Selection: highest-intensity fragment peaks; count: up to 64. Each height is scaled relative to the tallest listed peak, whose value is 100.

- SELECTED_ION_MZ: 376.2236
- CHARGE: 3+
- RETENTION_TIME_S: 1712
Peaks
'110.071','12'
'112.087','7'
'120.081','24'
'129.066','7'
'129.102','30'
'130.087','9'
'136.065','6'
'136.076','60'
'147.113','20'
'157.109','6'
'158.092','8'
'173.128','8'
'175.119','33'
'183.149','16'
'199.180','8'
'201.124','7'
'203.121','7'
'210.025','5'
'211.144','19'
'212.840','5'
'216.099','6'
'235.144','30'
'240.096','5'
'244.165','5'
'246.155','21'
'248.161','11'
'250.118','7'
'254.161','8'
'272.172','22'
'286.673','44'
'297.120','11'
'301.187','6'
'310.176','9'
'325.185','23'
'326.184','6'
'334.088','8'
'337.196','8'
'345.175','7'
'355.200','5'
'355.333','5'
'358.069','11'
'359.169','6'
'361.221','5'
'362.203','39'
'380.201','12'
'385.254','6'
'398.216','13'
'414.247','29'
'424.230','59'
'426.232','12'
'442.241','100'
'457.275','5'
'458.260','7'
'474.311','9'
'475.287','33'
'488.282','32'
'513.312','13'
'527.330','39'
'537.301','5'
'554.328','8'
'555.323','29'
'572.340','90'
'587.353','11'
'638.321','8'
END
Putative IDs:
#1 RPTSLPLNTK - 99%
Elemental formula: C49H87N15O15
Calculated mass: 1125.6506 Da
Error: -1.4 ppm
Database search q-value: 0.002
Measured neutral mass: 1125.649 Da
Order taken from the database: R1-P2, T3-S4
Marked peaks:
b4+: 442.241
y5+: 572.340
b4-H2O+: 424.230
y5++: 286.673
a5+: 527.330
y3+: 362.203
y4+: 475.287
y1-H2O+: 129.102
a4+: 414.247
b5+: 555.323
internal-PLN: 325.185
y1+: 147.113
internal-LP: 211.144
internal-LP-CO: 183.149
internal-PLNT: 426.232
y2+: 248.161
y1-NH3+: 130.087
b2+: 254.161
internal-SL-CO: 173.128
y5-H2O+: 554.328
b3-H2O+: 337.196
internal-SL: 201.124
y3-NH3+: 345.175
immonium R-NH3: 112.087
y4-NH3+: 458.260
internal-NT: 216.099
y4-H2O+: 457.275

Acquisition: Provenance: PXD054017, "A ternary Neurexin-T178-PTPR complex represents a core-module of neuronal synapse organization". The study's record names Mus musculus and Rattus norvegicus. Experimental condition: genotype: T178B knockdown (shRNA); treatment: affinity purification with anti-PTPRS; method: Q Exactive HF-X, HCD top25. The peptides result from digestion with trypsin.